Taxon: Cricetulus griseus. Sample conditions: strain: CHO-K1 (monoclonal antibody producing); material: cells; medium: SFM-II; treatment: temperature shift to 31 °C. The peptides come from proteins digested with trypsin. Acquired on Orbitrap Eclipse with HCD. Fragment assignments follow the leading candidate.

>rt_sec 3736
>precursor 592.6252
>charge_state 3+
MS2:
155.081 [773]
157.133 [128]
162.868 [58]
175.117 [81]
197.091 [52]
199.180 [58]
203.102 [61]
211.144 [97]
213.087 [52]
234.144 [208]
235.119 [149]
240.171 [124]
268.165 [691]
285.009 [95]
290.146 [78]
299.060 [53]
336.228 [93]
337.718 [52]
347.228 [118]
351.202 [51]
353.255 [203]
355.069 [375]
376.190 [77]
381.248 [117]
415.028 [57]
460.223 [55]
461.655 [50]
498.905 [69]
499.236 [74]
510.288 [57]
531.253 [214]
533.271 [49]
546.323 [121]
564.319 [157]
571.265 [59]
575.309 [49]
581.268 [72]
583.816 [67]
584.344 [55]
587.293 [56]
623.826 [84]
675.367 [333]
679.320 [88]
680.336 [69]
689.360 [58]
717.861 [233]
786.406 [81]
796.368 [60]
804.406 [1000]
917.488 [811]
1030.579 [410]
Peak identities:
157.133,a2
175.117,y1
290.146,y2
376.190,y6++
460.223,y8-H2O++
498.905,y13+++
499.236,y13+++ isotope
531.253,y14+++
533.271,y4
679.320,y12++
680.336,y5
796.368,y14++
Proposed peptides:
1. AIPHFTATADAFKDDR [90%]
Theoretical neutral mass: 1774.8638 Da
Error: -5.7 ppm
Matched intensity: 12%
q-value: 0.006
Another precursor seems to contribute: GPLLEEQALSK, charge 2, m/z 592.83; its peaks: b2 155.081, y2 234.144, b3 268.165, y3 347.228, b4 381.248, b5 510.288, y5 546.323, y6 675.367, y7 804.406, y8 917.488, y9 1030.579